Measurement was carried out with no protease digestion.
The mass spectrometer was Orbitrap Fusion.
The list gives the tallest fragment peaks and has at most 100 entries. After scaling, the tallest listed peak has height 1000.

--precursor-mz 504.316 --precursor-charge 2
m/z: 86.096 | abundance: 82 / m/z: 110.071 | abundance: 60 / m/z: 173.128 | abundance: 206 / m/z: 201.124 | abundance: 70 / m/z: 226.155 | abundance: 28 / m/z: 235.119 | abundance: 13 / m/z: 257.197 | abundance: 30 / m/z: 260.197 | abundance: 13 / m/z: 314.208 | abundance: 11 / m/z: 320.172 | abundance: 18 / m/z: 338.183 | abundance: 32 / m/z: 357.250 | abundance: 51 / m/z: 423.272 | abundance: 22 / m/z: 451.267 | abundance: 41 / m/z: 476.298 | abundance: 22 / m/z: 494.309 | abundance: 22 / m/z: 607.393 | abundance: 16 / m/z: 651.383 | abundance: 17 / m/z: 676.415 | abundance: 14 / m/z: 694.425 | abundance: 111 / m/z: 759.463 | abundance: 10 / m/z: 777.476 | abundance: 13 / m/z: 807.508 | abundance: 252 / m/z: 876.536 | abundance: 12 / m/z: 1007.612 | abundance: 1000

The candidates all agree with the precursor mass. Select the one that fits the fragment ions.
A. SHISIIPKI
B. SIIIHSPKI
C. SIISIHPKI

The answer is C.

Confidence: 0.99
Ions assigned: 807.51 y7+ | 173.13 a2+ | 694.43 y6+ | 86.10 immonium L/I | 201.12 b2+ | 110.07 immonium H | 357.25 y3+ | 451.27 ISIH internal | 338.18 SIH internal | 226.16 PK internal | 494.31 y4+ | 476.30 y4-H2O+ | 320.17 SIH-H2O internal | 651.38 b6+ | 607.39 y5+ | 676.42 y6-H2O+ | 260.20 y2+ | 235.12 HP internal | 876.54 b8+ | 314.21 b3+